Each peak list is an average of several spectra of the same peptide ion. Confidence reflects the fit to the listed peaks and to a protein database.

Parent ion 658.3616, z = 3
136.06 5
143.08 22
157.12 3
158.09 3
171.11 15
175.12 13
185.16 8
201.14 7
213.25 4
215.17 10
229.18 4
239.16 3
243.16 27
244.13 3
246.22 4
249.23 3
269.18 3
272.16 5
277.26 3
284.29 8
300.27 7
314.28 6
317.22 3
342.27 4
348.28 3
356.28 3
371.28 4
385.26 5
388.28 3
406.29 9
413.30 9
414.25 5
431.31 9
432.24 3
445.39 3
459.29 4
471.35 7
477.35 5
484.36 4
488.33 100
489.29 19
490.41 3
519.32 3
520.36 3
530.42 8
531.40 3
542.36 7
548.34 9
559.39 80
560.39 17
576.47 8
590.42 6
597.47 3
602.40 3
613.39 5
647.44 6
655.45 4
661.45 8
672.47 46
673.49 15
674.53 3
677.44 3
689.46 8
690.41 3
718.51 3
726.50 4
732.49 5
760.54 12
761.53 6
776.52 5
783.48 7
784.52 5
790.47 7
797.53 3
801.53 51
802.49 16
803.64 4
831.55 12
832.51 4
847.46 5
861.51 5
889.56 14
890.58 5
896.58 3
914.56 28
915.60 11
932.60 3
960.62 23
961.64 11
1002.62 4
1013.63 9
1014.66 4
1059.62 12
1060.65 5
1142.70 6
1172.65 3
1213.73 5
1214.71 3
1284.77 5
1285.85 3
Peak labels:
136.06 → immonium Y
171.11 → b2+
175.12 → y1+
229.18 → y2-NH3+
246.22 → y2+
284.29 → b3+
300.27 → y3-NH3+
317.22 → y3+
413.30 → b4+
431.31 → y4+
432.24 → y4+ M+1
488.33 → y5+
489.29 → y5+ M+1
530.42 → b10++
542.36 → y6-NH3+
548.34 → a5+
559.39 → y6+
560.39 → y6+ M+1
576.47 → b5+
655.45 → y7-NH3+
672.47 → y7+
673.49 → y7+ M+1
689.46 → b6+
760.54 → b7+
761.53 → b7+ M+1
783.48 → y8-H2O+
801.53 → y8+
802.49 → y8+ M+1
831.55 → b8+
832.51 → b8+ M+1
896.58 → y9-H2O+
914.56 → y9+
915.60 → y9+ M+1
960.62 → b9+
961.64 → b9+ M+1
1013.63 → y10+
1014.66 → y10+ M+1
1059.62 → b10+
1060.65 → b10+ M+1
1142.70 → y11+
1172.65 → b11+
1213.73 → y12+
1214.71 → y12+ M+1
1284.77 → y13+
1285.85 → y13+ M+1
Match: AVLEYLAAEVLELAGNAAR (high)
Chemical formula: C88H145N23O28
Matched intensity: 69%
Order taken from the database: A1-V2

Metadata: The sample was sourced from Zea mays. The data were collected using HCD fragmentation. Low-resolution MS/MS; allow 0.5 m/z on fragment masses.